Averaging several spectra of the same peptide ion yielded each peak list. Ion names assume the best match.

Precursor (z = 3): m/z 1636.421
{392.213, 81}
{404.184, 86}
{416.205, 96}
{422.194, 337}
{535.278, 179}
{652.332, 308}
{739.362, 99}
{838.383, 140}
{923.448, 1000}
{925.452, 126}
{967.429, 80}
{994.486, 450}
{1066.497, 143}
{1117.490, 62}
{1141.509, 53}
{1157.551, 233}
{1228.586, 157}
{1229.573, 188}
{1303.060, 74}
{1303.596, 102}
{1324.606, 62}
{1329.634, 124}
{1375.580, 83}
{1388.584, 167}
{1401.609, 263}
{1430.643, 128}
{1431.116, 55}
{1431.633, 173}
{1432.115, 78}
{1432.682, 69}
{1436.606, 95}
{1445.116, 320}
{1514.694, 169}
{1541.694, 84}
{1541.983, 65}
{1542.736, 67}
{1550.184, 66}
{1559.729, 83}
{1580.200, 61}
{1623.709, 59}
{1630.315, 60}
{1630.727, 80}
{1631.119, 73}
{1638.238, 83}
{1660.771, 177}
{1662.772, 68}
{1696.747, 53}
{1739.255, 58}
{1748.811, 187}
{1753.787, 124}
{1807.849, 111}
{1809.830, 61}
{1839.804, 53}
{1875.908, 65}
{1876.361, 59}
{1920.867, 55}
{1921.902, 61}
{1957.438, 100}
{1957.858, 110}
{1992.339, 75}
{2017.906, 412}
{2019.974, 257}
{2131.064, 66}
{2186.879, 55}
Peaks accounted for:
m/z 392.213: y4
m/z 652.332: y6 +PY
m/z 739.362: y7 +S
m/z 923.448: y9 +PS
m/z 994.486: y10 +A
m/z 1157.551: y11 +Y
m/z 1228.586: y12 +A
m/z 1329.634: y13 +T
m/z 1559.729: y15 +ET
m/z 1660.771: y16 +T
m/z 1807.849: y17 +F
m/z 2131.064: y20 +LPL
m/z 422.194: b3 +FHH
m/z 535.278: b4 +I
m/z 838.383: b7 +STD
m/z 967.429: b8 +E
m/z 1066.497: b9 +V
m/z 1229.573: b10 +Y
m/z 1401.609: b12 +GD
m/z 1514.694: b13 +L
m/z 1748.811: b15 +PH
m/z 1541.694: y15-H2O
m/z 404.184: b3-H2O
m/z 1630.727: parent-NH3+++
Hits:
#1 FHHISTDEVYGDLPHPDEVN[Deamidated]NTEELPLFTETTAYAPSSPYSASK: 50%
#2 FHHISTDEVYGDLPHPDEVNN[Deamidated]TEELPLFTETTAYAPSSPYSASK: 50%
These differ only in where the modification sits.

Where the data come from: The biological source of the sample is Escherichia coli. The spectra were recorded with HCD fragmentation.